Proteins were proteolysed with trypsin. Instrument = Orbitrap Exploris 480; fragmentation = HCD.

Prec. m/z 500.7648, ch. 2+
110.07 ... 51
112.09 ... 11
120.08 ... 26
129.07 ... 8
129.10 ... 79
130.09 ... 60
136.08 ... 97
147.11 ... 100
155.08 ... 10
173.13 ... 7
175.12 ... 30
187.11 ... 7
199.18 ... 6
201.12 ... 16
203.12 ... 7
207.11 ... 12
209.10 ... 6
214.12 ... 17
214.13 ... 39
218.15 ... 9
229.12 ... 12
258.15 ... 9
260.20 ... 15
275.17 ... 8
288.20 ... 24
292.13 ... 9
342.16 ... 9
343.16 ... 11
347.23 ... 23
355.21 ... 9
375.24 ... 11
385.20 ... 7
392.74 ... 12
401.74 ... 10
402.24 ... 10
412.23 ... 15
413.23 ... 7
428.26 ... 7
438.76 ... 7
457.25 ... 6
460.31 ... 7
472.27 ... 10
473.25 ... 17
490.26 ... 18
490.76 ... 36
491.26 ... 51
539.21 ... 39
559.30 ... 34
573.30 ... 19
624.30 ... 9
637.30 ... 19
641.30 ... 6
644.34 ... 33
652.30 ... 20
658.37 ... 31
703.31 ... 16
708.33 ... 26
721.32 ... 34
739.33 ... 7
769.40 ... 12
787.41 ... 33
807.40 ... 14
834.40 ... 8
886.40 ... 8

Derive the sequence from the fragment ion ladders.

Neutral precursor mass: 999.515 Da, from m/z 500.7648 at charge 2+.

y ions, from the C-terminus, starting at water plus a proton (19.018):
y1 147.11: +128.09 = K
y2 218.15: +71.04 = A
y3 355.21: +137.06 = H
y4 412.23: +57.02 = G
y5 559.30: +147.07 = F
y6 658.37: +99.07 = V
y7 787.41: +129.04 = E
Subtracting the last y ion from MH+: 213.11 = tentatively G + R, or N + V, order unknown

b ladder from the N-terminus, baseline proton = 1.007:
b(n) 214.12: +213.11 = tentatively G + R, or N + V, order unknown
b(n) 343.16: +129.04 = E

What the steps support is (213.11 Da)EVFGHAK; they leave the rest open.

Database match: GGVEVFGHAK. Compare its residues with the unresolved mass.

GGV weighs 213.111, for the gap of 213.11.
Total: 999.514 Da calculated, 999.515 Da from the precursor.

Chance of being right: 99%
What each peak is: y1 at 147.11, y1-H2O at 129.10, y1-NH3 at 130.09, H immonium at 110.07, y5 at 559.30, y7 at 787.41, y6 at 658.37, F immonium at 120.08, b3 at 214.12, y2-NH3 at 201.12, y4 at 412.23, y7-H2O at 769.40, b4 at 343.16, y3 at 355.21, y2 at 218.15, FGH internal at 342.16, y7-H2O++ at 385.20